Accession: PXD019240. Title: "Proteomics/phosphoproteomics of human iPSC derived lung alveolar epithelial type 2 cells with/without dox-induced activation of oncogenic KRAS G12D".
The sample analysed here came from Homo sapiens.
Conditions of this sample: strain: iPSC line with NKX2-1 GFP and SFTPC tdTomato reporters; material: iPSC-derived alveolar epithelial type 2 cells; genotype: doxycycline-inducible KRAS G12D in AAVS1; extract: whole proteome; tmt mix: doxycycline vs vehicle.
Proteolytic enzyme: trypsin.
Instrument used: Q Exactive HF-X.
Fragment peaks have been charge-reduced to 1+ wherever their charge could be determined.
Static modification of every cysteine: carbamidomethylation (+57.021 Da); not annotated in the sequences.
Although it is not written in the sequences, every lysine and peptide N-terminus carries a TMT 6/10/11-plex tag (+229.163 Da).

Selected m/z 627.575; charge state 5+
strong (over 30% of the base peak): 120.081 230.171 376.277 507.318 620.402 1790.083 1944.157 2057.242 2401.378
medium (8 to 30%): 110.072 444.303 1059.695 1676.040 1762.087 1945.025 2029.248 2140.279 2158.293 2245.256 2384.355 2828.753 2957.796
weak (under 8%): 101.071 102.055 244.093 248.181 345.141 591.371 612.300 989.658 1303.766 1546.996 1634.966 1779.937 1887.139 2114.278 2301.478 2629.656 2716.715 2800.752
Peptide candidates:
#1 AAFIKAEKENPGLTQDIIMK (confidence 99%)
Molecular formula: C131[13C]16H245N29[15N]4O38S
Intensity explained: 82%
Bond coverage: 12 of 19
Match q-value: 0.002
Protein: Programmed cell death protein 10 (PDCD10, Q9BUL8)
Location: 46-65
Organism: Homo sapiens
Interpreted peaks: 2401.38 -> b16 | 1790.08 -> b10 | 507.32 -> y2 | 1944.16 -> b12 | 376.28 -> y1 | 620.40 -> y3 | 2057.24 -> b13 | 230.17 -> intact tag | 120.08 -> immonium F | 2029.25 -> a13 | 1676.04 -> b9 | 2158.29 -> b14 | 2384.36 -> b16-NH3 | 1762.09 -> a10 | 2140.28 -> b14-H2O | 1887.14 -> b11 | 101.07 -> immonium Q | 1547.00 -> b8 | 989.66 -> b5 | 345.14 -> int(TQD) | 612.30 -> int(PGLTQD) | 102.06 -> immonium E | 244.09 -> int(EN)